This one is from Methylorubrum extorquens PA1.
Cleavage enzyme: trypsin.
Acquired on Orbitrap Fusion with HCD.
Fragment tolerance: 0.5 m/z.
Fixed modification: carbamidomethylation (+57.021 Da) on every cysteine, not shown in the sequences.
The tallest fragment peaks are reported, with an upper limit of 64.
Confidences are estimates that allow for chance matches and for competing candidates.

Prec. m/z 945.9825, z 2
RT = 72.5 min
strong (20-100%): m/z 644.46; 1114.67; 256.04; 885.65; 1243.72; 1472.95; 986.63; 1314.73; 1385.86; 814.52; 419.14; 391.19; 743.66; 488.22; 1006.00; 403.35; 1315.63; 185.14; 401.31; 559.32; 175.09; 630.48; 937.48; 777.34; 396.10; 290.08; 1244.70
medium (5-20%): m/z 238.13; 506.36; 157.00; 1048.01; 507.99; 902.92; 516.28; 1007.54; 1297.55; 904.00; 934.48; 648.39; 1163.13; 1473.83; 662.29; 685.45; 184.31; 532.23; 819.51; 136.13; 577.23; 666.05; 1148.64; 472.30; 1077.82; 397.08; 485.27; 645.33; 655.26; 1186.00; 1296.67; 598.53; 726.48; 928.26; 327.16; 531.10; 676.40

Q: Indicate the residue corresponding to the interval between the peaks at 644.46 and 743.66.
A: Observed 99.20, residue mass 99.07, matched to valine (V).

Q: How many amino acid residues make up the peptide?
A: A total of 19 residues.

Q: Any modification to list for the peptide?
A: Negative.

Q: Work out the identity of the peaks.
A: 136.13 -> imm. Y, 175.09 -> y1, 185.14 -> b2, 238.13 -> b3-H2O, 256.04 -> b3, 290.08 -> y2, 391.19 -> a4, 401.31 -> b4-H2O, 403.35 -> y3, 419.14 -> b4, 488.22 -> b5-H2O, 506.36 -> b5, 516.28 -> y4, 559.32 -> b6-H2O, 577.23 -> b6, 630.48 -> b7-H2O, 644.46 -> y6, 645.33 -> y6 M+1, 648.39 -> b7, 726.48 -> y7-NH3, 743.66 -> y7, 777.34 -> b8, 814.52 -> y8, 885.65 -> y9, 986.63 -> y10, 1114.67 -> y11, 1148.64 -> b12, 1243.72 -> y12, 1244.70 -> y12 M+1, 1296.67 -> y13-H2O, 1314.73 -> y13, 1315.63 -> y13 M+1, 1385.86 -> y14, 1472.95 -> y15, 1473.83 -> y15 M+1

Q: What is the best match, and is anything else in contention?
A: SPAYSAAEQTAAVGALLDR [0.99]